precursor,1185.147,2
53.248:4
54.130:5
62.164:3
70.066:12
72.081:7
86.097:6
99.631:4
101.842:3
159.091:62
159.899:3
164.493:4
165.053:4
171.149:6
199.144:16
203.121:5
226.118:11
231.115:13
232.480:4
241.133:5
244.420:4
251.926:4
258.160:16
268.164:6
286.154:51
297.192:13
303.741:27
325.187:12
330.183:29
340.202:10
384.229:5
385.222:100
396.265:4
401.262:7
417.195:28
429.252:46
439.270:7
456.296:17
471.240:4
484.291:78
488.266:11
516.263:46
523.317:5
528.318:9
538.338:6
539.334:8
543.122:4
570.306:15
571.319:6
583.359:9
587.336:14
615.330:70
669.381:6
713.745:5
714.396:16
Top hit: VVWVMVPAGVPTNSTIDTLIEK
Certainty: about even
What each peak is:
199.14,b2
385.22,b3
484.29,b4
615.33,b5
714.40,b6
171.15,a2
456.30,a4
587.34,a5
203.12,VM-CO internal
226.12,PAG internal
231.12,VM internal
258.16,VW-CO internal
268.16,VPA internal
286.15,VW internal
325.19,VPAG internal
330.18,VMV internal
417.20,WVM internal
516.26,VWVM internal
70.07,Imm-P
72.08,Imm-V
86.10,Imm-L/I
159.09,Imm-W

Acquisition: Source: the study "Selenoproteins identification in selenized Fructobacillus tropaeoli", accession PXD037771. Sample species: Fructobacillus tropaeoli. Digestion enzyme: trypsin. Spectra were acquired by HCD fragmentation; the instrument was Q Exactive HF.